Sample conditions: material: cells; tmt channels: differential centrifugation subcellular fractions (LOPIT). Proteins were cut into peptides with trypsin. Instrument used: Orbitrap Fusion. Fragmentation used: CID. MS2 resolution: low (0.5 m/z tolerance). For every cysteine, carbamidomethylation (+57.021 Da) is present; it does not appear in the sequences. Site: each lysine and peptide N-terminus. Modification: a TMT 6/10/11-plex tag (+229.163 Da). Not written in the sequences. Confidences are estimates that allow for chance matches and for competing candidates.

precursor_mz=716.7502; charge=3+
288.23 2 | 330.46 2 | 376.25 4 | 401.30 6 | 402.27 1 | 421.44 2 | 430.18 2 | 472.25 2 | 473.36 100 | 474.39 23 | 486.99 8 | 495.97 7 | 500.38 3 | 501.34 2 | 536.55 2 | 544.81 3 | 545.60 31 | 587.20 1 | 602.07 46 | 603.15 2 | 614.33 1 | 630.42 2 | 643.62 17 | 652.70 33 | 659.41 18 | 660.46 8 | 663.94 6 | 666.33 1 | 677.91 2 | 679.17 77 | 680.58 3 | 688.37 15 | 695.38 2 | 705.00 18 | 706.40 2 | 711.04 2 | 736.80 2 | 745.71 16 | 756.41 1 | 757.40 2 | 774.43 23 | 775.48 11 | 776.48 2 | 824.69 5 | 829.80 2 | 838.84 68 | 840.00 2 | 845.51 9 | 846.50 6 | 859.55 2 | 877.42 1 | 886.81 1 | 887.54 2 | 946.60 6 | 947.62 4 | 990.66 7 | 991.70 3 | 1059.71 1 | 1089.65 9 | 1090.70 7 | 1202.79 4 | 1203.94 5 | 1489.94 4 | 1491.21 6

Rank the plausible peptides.
ATVSTSTLVITADWPK [99%]

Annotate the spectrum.
y3++ 330.46, y1 376.25, y2 473.36, y2 13C 474.39, b8-H2O++ 486.99, b8++ 495.97, b9++ 545.60, b10++ 602.07, b11-H2O++ 643.62, b11++ 652.70, y3 659.41, y3 13C 660.46, b12-H2O++ 679.17, b12++ 688.37, b13++ 745.71, y4 774.43, y4 13C 775.48, y13++ 824.69, b14++ 838.84, y5 845.51, y5 13C 846.50, b7-H2O 859.55, y6 946.60, y6 13C 947.62, b8 990.66, b8 13C 991.70, b9 1089.65, b9 13C 1090.70, b10 1202.79, b13 1489.94

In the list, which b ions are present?
b8, b9, b10, b11, b12, b13 and b14.

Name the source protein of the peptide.
Narbonolide/10-deoxymethynolide synthase PikA1 (PAPYR_8948, A0ABQ8U9J5), residues 13367 to 13382.